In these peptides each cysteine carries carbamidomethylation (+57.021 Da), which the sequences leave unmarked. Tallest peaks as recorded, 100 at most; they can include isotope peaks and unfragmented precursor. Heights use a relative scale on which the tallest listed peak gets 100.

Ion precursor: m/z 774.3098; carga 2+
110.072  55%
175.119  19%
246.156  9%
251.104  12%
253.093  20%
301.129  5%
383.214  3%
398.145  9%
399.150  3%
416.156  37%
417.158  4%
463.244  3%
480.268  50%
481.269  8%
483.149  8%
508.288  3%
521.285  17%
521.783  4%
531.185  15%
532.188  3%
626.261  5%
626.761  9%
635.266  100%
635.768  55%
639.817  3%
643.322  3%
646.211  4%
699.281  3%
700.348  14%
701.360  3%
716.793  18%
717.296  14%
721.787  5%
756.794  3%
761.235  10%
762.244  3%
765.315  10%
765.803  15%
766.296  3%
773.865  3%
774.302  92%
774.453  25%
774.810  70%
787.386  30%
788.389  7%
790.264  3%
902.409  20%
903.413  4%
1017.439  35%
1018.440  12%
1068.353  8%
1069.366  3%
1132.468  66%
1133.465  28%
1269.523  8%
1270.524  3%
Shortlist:
1. DYHDDDSGYPHAR, firm
Modifications: none
Formula: C65H86N20O25
Calculated mass: 1546.6073 Da
Error: -1.5 ppm
Share of listed intensity explained: 75%
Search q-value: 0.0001
Observed mass: 1546.605 Da
Order not shown by the fragments: none
Fragment matches: 175.12 y1 +R; 246.16 y2 +A; 383.21 y3 +H; 480.27 y4 +P; 643.32 y5 +Y; 700.35 y6 +G; 787.39 y7 +S; 902.41 y8 +D; 1017.44 y9 +D; 1132.47 y10 +D; 1269.52 y11 +H; 635.27 y11++; 716.79 y12++ +Y; 416.16 b3 +DYH; 531.19 b4 +D; 646.21 b5 +D; 761.24 b6 +D; 1068.35 b9 +SGY; 463.24 y4-NH3; 626.26 y11-H2O++; 398.15 b3-H2O; 251.10 a2; 765.32 precursor-H2O++; 765.80 precursor-NH3++; 253.09 internal-HD; 301.13 internal-YH; 483.15 internal-HDDD; 110.07 H immonium; 399.15 b3-H2O iso1; 417.16 b3 iso1; 481.27 y4 iso1; 532.19 b4 iso1; 635.77 y11++ iso1; 717.30 y12++ iso1; 762.24 b6 iso1; 788.39 y7 iso1; 903.41 y8 iso1; 1018.44 y9 iso1; 1133.47 y10 iso1; 1270.52 y11 iso1

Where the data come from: The sample originates from Methylocystis hydrogenophila. Experimental condition: strain: SC2; material: cells. Proteins were subjected to digestion with trypsin. The experiment used Q Exactive as its mass spectrometer.